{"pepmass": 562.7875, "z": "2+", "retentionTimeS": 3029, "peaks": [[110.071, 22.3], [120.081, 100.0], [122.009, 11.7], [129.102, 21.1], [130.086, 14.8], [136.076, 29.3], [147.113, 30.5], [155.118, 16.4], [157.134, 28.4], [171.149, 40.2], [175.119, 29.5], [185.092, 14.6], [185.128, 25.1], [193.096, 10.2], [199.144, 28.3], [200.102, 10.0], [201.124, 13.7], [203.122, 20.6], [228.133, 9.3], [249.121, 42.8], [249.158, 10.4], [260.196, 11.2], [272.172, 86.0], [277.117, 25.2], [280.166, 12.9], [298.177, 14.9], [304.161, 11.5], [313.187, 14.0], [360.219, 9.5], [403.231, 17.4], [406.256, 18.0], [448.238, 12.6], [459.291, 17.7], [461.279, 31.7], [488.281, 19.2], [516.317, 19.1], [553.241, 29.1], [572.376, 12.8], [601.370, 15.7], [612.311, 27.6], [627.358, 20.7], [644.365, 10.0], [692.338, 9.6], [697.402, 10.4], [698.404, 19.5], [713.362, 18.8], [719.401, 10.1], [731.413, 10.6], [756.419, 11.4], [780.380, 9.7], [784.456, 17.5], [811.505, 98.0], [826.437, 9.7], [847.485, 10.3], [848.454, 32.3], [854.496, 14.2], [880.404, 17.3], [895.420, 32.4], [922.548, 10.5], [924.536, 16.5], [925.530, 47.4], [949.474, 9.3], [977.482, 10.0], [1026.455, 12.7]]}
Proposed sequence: FEEM[Oxidation]IAQIK
Estimated probability: 99%
PTMs: oxidation on M4
Molecular formula: C50H81N11O16S
Precursor error: +1.9 ppm
Explained intensity: 24%
Cleavages seen: 5 of 8
Measured neutral mass: 1123.560 Da
Order not fixed by the main ion series: F1-E2, E3-M4, A6-Q7
Assignments: 120.081 -> imm F | 129.102 -> y1-H2O | 130.086 -> y1-NH3 | 147.113 -> y1 | 249.121 -> a2 | 260.196 -> y2 | 277.117 -> b2 | 313.187 -> int. IAQ | 459.291 -> y4 | 572.376 -> y5 | 784.456 -> y7-CH4SO | 848.454 -> y7

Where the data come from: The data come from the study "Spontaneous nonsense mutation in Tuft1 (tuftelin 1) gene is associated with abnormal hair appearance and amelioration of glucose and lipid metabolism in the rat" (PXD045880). Species sampled: Rattus norvegicus. Conditions of this sample: strain: BXH6 recombinant inbred; material: liver; genotype: Tuft1 nonsense mutant. Protein cleavage by trypsin. Spectra were recorded on Orbitrap Exploris 480 using HCD fragmentation.